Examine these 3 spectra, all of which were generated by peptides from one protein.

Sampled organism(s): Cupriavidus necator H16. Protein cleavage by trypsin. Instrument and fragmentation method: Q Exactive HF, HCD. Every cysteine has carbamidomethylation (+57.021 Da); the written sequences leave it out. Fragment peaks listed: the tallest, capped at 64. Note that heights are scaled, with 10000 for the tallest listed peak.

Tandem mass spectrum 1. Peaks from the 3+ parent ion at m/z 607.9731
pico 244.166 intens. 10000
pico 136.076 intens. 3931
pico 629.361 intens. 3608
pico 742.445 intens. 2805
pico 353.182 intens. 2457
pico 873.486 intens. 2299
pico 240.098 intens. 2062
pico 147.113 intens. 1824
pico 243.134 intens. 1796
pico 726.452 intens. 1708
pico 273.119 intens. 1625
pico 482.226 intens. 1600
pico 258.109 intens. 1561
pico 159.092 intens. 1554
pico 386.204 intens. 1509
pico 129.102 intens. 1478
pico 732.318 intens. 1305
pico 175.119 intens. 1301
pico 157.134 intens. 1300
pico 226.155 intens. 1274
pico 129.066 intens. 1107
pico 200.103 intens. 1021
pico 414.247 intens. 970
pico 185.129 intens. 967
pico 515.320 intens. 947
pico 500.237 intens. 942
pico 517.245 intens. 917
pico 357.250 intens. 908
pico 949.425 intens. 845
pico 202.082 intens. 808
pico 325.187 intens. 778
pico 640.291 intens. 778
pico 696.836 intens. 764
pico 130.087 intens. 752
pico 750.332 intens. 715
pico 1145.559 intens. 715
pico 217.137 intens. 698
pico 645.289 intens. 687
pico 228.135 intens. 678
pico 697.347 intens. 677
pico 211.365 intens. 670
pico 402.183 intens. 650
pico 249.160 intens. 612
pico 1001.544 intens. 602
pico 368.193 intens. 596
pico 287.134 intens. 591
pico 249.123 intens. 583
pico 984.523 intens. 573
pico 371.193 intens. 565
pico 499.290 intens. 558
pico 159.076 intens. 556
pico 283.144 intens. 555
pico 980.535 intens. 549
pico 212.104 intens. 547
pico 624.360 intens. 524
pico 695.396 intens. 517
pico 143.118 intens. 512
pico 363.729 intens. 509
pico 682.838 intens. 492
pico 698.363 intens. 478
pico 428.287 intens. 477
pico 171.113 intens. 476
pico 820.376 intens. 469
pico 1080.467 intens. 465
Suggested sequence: EQLEYSAQMINSAIPK (0.99)
Assigned peaks: 129.10 (y1-H2O) | 130.09 (y1-NH3) | 136.08 (imm(Y)) | 147.11 (y1) | 157.13 (internal-AI-CO) | 159.08 (internal-SA) | 185.13 (internal-AI) | 200.10 (internal-AQ) | 202.08 (internal-NS) | 226.16 (y2-H2O) | 228.14 (internal-IN) | 240.10 (b2-H2O) | 243.13 (internal-LE) | 244.17 (y2) | 249.16 (y5-H2O²⁺) | 258.11 (b2) | 273.12 (internal-NSA) | 287.13 (internal-SAQ) | 353.18 (b3-H2O) | 357.25 (y3) | 371.19 (b3) | 386.20 (internal-INSA) | 428.29 (y4) | 482.23 (b4-H2O) | 500.24 (b4) | 515.32 (y5) | 629.36 (y6) | 645.29 (b5-H2O) | 732.32 (b6-H2O) | 742.45 (y7) | 750.33 (b6) | 873.49 (y8) | 949.43 (b8) | 984.52 (y9-NH3) | 1001.54 (y9) | 1080.47 (b9)

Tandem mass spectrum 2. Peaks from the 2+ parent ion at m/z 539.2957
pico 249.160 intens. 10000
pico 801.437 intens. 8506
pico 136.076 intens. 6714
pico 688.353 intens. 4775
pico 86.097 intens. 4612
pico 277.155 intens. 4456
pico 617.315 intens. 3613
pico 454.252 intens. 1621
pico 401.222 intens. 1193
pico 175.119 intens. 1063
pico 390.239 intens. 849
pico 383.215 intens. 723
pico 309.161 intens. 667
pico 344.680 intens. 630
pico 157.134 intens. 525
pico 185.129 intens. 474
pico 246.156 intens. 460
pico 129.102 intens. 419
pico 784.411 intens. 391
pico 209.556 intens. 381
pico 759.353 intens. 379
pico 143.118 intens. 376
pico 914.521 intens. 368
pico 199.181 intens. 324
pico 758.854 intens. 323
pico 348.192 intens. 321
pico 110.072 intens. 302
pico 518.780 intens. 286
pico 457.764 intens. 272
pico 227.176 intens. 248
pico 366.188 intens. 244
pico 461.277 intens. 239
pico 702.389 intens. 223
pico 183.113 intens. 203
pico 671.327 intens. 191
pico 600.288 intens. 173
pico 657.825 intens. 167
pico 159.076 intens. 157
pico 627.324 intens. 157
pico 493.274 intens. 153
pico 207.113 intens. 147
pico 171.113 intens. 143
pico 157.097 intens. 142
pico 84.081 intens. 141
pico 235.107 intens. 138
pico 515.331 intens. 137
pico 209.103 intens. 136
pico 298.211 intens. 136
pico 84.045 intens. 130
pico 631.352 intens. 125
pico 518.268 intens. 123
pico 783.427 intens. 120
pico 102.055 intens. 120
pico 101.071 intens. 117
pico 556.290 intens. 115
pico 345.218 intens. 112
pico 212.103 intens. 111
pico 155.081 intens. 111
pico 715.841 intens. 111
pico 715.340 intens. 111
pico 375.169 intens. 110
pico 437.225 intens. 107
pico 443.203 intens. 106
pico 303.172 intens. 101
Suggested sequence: YILAYAHAR (0.99)
Assigned peaks: 86.10 (imm(L/I)) | 110.07 (imm(H)) | 136.08 (imm(Y)) | 157.13 (internal-LA-CO) | 175.12 (y1) | 185.13 (internal-LA) | 199.18 (internal-IL-CO) | 207.11 (internal-AY-CO) | 209.10 (internal-AH) | 227.18 (internal-IL) | 235.11 (internal-AY) | 246.16 (y2) | 249.16 (a2) | 277.16 (b2) | 298.21 (internal-ILA) | 309.16 (y5²⁺) | 344.68 (y6²⁺) | 348.19 (internal-LAY) | 366.19 (y3-NH3) | 383.22 (y3) | 390.24 (b3) | 401.22 (y7²⁺) | 437.23 (y4-NH3) | 443.20 (internal-AYAH) | 454.25 (y4) | 457.76 (y8²⁺) | 461.28 (b4) | 600.29 (y5-NH3) | 617.32 (y5) | 671.33 (y6-NH3) | 688.35 (y6) | 784.41 (y7-NH3) | 801.44 (y7) | 914.52 (y8)
Likely also present: M[+15.9949]NIAIAGASGR/2 at m/z 538.78, with 375.17 (b3) | 518.27 (y6) | 631.35 (y7) | 702.39 (y8)

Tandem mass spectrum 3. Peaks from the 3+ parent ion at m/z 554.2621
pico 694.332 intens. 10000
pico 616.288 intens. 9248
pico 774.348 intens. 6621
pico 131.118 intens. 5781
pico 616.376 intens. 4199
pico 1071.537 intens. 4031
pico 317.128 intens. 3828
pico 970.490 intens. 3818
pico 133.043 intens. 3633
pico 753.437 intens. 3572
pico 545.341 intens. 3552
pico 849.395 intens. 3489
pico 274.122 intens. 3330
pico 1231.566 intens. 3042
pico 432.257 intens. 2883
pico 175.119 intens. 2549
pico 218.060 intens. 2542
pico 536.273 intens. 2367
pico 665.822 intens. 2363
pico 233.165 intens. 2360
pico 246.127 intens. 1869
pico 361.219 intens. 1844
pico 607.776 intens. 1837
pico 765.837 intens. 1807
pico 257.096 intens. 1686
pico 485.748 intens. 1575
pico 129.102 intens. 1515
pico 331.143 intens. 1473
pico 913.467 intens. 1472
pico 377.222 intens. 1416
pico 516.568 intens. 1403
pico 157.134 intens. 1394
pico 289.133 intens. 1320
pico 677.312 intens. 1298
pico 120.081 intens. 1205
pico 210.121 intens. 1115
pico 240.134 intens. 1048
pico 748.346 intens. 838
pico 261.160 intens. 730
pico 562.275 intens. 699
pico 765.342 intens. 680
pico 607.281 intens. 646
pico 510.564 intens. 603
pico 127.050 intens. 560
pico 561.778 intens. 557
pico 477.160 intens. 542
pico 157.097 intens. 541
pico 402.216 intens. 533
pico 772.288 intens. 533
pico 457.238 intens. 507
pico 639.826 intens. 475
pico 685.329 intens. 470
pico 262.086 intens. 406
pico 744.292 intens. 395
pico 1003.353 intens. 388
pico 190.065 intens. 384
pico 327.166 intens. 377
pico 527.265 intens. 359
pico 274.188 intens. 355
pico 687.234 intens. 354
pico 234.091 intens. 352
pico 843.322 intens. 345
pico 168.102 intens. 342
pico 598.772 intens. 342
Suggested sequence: ICGVCTGCHALASVR (0.99)
Assigned peaks: 129.10 (internal-GV-CO) | 133.04 (imm(C(cam))) | 157.10 (internal-GV) | 175.12 (y1) | 190.07 (internal-CG-CO) | 218.06 (internal-CG) | 234.09 (internal-CT-CO) | 246.13 (a2) | 262.09 (internal-CT) | 274.12 (b2) | 274.19 (y2) | 317.13 (internal-CGV) | 331.14 (b3) | 361.22 (y3) | 377.22 (y7²⁺) | 432.26 (y4) | 457.24 (y8²⁺) | 477.16 (internal-CGVC) | 485.75 (y9²⁺) | 516.57 (y14³⁺) | 527.27 (y10-H2O²⁺) | 536.27 (y10²⁺) | 545.34 (y5) | 607.28 (y11-H2O²⁺) | 607.78 (y11-NH3²⁺) | 616.29 (y11²⁺) | 616.38 (y6) | 665.82 (y12²⁺) | 685.33 (y13-H2O²⁺) | 694.33 (y13²⁺) | 753.44 (y7) | 765.34 (y14-H2O²⁺) | 765.84 (y14-NH3²⁺) | 774.35 (y14²⁺) | 913.47 (y8) | 970.49 (y9) | 1071.54 (y10) | 1231.57 (y11)

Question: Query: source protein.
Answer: Uptake hydrogenase large subunit (hoxG, P31891).

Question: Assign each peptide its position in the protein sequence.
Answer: ICGVCTGCHALASVR (74-88), YILAYAHAR (417-425), EQLEYSAQMINSAIPK (436-451).

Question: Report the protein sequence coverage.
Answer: Covered: 40 of 618 residues = 6%.